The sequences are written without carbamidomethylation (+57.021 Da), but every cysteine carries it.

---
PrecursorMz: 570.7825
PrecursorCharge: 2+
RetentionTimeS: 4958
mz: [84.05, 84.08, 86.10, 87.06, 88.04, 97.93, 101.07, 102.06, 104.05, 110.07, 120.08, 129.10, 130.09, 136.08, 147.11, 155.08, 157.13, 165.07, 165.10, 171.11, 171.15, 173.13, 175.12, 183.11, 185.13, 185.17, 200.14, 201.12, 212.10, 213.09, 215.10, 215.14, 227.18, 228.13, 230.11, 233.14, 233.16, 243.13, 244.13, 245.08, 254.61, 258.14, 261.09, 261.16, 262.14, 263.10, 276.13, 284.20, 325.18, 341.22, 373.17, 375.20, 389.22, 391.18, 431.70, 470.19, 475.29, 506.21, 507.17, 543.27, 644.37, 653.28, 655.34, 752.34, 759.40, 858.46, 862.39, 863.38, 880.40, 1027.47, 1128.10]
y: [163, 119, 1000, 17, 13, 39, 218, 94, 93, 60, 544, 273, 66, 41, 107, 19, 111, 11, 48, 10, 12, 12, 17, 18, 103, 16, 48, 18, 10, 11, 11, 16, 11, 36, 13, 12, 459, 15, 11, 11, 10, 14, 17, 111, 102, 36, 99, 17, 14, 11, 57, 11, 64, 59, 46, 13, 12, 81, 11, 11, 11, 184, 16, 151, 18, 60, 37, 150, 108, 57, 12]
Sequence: IFQVFDEDK, probability 99%
Modified residues: none
Chemical formula: C53H77N11O17
Monoisotopic mass: 1139.5499 Da
Mass error: +0.5 ppm
Organism: Nematostella vectensis
Assigned peaks:
imm E-H2O 84.05
imm K-NH3 84.08
imm L/I 86.10
imm D 88.04
imm Q 101.07
imm E 102.06
imm F 120.08
y_1-H2O 129.10
y_1-NH3 130.09
y_1 147.11
QV-CO internal 200.14
QV internal 228.13
a_2 233.16
y_2-H2O 244.13
DE internal 245.08
b_2 261.16
y_2 262.14
FD internal 263.10
FQ internal 276.13
y_3-H2O 373.17
FQV internal 375.20
b_3 389.22
y_3 391.18
y_7-H2O++ 431.70
y_4 506.21
y_5 653.28
y_6 752.34
b_7-NH3 862.39
y_7-NH3 863.38
y_7 880.40
y_8 1027.47

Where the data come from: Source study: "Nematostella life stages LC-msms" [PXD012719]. The material is from Nematostella vectensis. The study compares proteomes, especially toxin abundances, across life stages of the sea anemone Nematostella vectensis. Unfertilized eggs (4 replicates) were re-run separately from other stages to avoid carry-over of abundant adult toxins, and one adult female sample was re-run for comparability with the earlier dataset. Digested with trypsin. Measured on Q Exactive (HCD).